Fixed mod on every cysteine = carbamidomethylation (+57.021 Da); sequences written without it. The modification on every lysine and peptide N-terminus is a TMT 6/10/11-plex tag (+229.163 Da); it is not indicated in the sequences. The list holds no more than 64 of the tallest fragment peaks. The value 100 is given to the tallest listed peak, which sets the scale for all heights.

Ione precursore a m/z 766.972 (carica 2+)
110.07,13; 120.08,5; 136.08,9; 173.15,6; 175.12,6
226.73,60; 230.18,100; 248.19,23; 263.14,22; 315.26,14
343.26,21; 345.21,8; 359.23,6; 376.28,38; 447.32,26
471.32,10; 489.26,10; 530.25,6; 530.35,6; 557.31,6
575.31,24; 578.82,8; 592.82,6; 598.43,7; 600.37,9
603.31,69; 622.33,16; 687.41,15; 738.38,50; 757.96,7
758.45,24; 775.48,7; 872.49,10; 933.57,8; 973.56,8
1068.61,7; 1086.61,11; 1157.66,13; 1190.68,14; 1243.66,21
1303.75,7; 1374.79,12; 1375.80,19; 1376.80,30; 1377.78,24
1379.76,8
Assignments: 230.18 -> whole tag, 315.26 -> a(1), 343.26 -> b(1), 376.28 -> y(1), 447.32 -> y(2), 471.32 -> b(2), 600.37 -> b(3), 687.41 -> b(4), 757.96 -> precursor-H2O^2, 758.45 -> b(5), 872.49 -> b(6), 933.57 -> y(7), 1068.61 -> b(8)-H2O, 1086.61 -> b(8), 1157.66 -> b(9), 1190.68 -> y(9)
Suggested sequence: IQESANTIAK
Assignment confidence: 99%
Modified residues: only the fixed ones
Formula: C61[13C]8H119N15[15N]2O21
Intensity explained: 39%
Cleavages seen: 8 of 9
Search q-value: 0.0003

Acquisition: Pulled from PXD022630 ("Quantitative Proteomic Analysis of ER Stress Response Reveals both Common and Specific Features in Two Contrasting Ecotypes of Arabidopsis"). The sample derives from Arabidopsis thaliana. Conditions of this sample: material: whole seedlings. Proteins were cut into peptides with trypsin. MS instrument: Q Exactive | fragmentation: HCD.